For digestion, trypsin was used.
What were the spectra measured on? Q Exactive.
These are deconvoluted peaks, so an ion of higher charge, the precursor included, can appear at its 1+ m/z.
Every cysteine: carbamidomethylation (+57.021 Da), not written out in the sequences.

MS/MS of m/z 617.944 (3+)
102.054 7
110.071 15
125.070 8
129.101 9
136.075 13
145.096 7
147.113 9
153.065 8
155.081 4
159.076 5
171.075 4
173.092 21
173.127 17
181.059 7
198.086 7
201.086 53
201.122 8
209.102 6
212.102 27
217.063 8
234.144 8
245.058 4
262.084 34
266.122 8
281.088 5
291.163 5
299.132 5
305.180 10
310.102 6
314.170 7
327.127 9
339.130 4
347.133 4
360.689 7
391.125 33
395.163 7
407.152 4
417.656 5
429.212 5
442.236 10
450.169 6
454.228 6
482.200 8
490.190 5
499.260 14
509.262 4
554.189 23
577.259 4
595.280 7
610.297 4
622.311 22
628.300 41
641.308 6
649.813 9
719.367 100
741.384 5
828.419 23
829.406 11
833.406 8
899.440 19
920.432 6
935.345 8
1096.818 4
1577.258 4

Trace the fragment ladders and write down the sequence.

Taking the precursor at m/z 617.944 with its charge of 3+, we get a neutral mass of 1850.810 Da.

The y series goes from the C-terminus, and its starting value is water plus a proton (19.018):
y1 147.113: +128.095 = K
y2 234.144: +87.031 = S
y3 305.180: +71.036 = A
y4 442.236: +137.056 = H
y5 499.260: +57.024 = G
y6 628.300: +129.040 = E
y7 741.384: +113.084 = L/I
y8 828.419: +87.035 = S
y9 899.440: +71.021 = A
The last y ion falls 952.38 short of MH+, which corresponds to a stretch of undetermined residues

b ladder from the N-terminus, baseline proton = 1.007:
b2 262.084: +261.077 = perhaps C(+57.02) + T, or M(+15.99) + N (order unknown)
b3 391.125: +129.041 = E
b4 554.189: +163.064 = Y

Between the cleavages of b 554.189 and y 899.440, by the precursor mass: 399.20 = a stretch of undetermined residues

Reading, N- to C-terminus: [261.077]EY[399.20]ASLEGHASK (unresolved stretches are given as masses). Leu and Ile weigh the same, so both are written L.

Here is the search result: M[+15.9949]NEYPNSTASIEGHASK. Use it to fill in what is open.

M[+15.9949]N weighs 261.078, for the gap of 261.077.
PNST weighs 399.175, for the gap of 399.20.
Total: 1850.810 Da calculated, 1850.810 Da from the precursor.

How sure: 99%
Ion assignments:
102.054  imm E
110.071  imm H
129.101  y1-H2O
136.075  imm Y
147.113  y1
198.086  b2-CH4SO
234.144  y2
245.058  b2-NH3
262.084  b2
266.122  internal-GHA
299.132  internal-PNS
305.180  y3
327.127  b3-CH4SO
391.125  b3
395.163  internal-EGHA
407.152  internal-NEY
442.236  y4
490.190  b4-CH4SO
499.260  y5
554.189  b4
610.297  y6-H2O
628.300  y6
641.308  y13-NH3 2+
649.813  y13 2+
741.384  y7
828.419  y8
899.440  y9
935.345  b8-H2O